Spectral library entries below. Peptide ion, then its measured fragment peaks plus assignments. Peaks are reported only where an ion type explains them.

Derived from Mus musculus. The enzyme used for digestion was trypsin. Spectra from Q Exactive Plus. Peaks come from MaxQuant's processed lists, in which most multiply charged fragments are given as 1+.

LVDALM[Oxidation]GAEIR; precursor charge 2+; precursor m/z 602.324
```
86.097[100] "imm(L/I)";
158.091[2] "y1-NH3";
159.076[3] "int DA-CO";
175.119[14] "y1";
185.165[89] "a2";
187.071[6] "int DA";
205.064[2] "int M[Oxidation]G";
213.160[24] "b2";
215.102[6] "int VD";
258.107[2] "int GAE";
261.126[2] "int LM[Oxidation]";
271.176[3] "y2-NH3";
286.137[7] "int VDA";
288.202[20] "y2";
300.155[10] "int DAL";
328.186[32] "b3";
346.671[2] "y6^2";
371.227[4] "a4";
399.224[11] "b4";
403.214[3] "y7^2";
417.246[4] "y3";
447.190[3] "int DALM[Oxidation]";
488.285[2] "y4";
545.303[33] "y5";
628.340[28] "y6-CH4SO";
692.337[26] "y6";
741.424[18] "y7-CH4SO";
805.423[10] "y7";
812.460[21] "y8-CH4SO";
876.458[9] "y8";
927.488[72] "y9-CH4SO";
991.487[38] "y9";
1026.552[5] "y10-CH4SO"
```
P(correct): 99%

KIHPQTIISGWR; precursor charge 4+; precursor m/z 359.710
```
101.071[5] "imm(Q)";
110.071[25] "imm(H)";
158.092[12] "y1-NH3";
159.091[38] "imm(W)";
175.118[45] "y1";
187.144[19] "int TI-CO";
201.123[5] "int IS";
215.139[5] "int TI";
226.118[18] "int PQ";
238.653[7] "b4^2";
244.107[11] "int GW";
251.150[7] "int IH";
294.168[9] "b5-NH3^2";
302.681[15] "b5^2";
309.155[21] "int PQT-H2O";
327.166[13] "int PQT";
353.206[16] "b6^2";
362.217[8] "b3-NH3";
379.245[26] "b3";
418.219[54] "y3";
487.242[11] "y4-H2O";
505.250[100] "y4";
604.355[6] "b5";
687.395[36] "b6-H2O";
705.398[23] "b6";
790.495[20] "a7";
818.488[5] "b7"
```
P(correct): 99%